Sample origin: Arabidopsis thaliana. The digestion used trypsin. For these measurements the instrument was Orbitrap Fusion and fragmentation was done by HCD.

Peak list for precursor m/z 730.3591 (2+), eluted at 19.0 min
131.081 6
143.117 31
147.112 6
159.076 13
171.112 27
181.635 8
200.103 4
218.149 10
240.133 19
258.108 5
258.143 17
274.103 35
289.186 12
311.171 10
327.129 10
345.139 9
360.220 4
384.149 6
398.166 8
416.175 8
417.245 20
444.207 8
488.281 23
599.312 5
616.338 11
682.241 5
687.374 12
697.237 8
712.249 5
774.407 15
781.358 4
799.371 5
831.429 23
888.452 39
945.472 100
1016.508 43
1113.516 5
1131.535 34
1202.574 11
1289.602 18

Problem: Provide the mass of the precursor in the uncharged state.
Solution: The neutral mass is 1458.704 Da, from (m/z − 1.00728) × 2.

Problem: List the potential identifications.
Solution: AVSADAGGGSAQAGAAAK
Confidence in the match: confident

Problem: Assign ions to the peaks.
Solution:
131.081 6 int. SA-CO
143.117 31 a2
147.112 6 y1
159.076 13 int. SA
171.112 27 b2
181.635 8 unassigned
200.103 4 int. AQ
218.149 10 y2
240.133 19 b3-H2O
258.108 5 int. ADA
258.143 17 b3
274.103 35 int. SAD
289.186 12 y3
311.171 10 b4-H2O
327.129 10 unassigned
345.139 9 int. SADA
360.220 4 y4
384.149 6 unassigned
398.166 8 unassigned
416.175 8 unassigned
417.245 20 y5
444.207 8 b5
488.281 23 y6
599.312 5 y7-NH3
616.338 11 y7
682.241 5 unassigned
687.374 12 y8
697.237 8 unassigned
712.249 5 unassigned
774.407 15 y9
781.358 4 unassigned
799.371 5 unassigned
831.429 23 y10
888.452 39 y11
945.472 100 y12
1016.508 43 y13
1113.516 5 y14-H2O
1131.535 34 y14
1202.574 11 y15
1289.602 18 y16